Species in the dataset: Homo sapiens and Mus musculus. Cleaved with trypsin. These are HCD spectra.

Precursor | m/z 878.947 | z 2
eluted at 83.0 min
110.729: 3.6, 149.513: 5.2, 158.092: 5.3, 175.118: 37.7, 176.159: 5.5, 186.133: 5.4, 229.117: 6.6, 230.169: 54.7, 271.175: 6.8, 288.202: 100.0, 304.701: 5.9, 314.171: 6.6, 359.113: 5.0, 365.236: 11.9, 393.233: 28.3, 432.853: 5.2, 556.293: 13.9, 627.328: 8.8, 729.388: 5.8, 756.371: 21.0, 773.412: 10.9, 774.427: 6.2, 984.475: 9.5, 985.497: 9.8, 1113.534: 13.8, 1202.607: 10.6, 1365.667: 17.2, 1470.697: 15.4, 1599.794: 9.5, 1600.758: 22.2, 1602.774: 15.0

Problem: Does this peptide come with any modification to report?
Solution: Yes, this peptide has a TMT 6/10/11-plex tag on the N-terminus.

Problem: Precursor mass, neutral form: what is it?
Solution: Evaluating 2 × (m/z − 1.00728) gives 1755.879 Da.

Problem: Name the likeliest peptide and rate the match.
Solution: (tmt)-YYAEVEAGIEDLR, 99%

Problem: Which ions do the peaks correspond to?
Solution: 175.12 y1 | 288.20 y2 | 773.41 y7 | 393.23 b1 | 556.29 b2 | 627.33 b3 | 756.37 b4 | 984.48 b6 | 158.09 y1-NH3 | 271.18 y2-NH3 | 1113.53 y10-NH3 | 365.24 a1 | 229.12 internal EV | 230.17 intact tag

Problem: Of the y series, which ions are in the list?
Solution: y1, y2 and y7.

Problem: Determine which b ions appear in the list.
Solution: b1, b2, b3, b4 and b6.

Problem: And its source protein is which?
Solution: Exocyst complex component 2 (Exoc2, Q9D4H1, Mus musculus), residues 324 to 336.

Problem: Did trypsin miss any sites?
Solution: No.